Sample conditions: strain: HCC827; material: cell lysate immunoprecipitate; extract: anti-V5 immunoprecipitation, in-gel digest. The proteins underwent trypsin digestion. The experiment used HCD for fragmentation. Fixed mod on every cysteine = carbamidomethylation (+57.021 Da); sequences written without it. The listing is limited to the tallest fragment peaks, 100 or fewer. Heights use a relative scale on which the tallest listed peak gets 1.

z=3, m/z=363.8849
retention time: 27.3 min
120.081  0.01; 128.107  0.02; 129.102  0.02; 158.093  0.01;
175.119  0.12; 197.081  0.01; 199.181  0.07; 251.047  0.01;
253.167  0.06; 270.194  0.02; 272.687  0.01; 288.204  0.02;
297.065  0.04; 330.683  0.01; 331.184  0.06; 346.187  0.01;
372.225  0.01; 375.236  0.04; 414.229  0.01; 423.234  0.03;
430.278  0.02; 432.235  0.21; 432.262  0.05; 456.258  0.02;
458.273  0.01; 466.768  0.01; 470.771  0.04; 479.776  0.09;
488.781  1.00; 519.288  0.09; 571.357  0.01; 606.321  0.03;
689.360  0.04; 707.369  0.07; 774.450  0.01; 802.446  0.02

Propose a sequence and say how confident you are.
- ILRTSSGSIR (confidence 99%)

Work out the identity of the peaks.
158.093: y1-NH3
175.119: y1
199.181: a2
270.194: y2-H2O
288.204: y2
375.236: y3
423.234: y8-H2O 2+
432.235: y8 2+
458.273: int(LRTS)
479.776: y9-H2O 2+
488.781: y9 2+
519.288: y5
571.357: b5
606.321: y6
689.360: y7-H2O
707.369: y7
774.450: a8
802.446: b8

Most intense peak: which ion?
At m/z 488.781: y9 2+, corresponding to the last 9 residues (LRTSSGSIR), charge 2+.

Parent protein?
Protein FAM98A (FAM98A, Q8NCA5), residues 278 to 287.

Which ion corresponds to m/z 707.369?
It is y7 at m/z 707.369: the last 7 residues (TSSGSIR), charge 1+.

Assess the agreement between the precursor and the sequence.
Referenced to the computed m/z of 363.8840, the error is +2.4 ppm.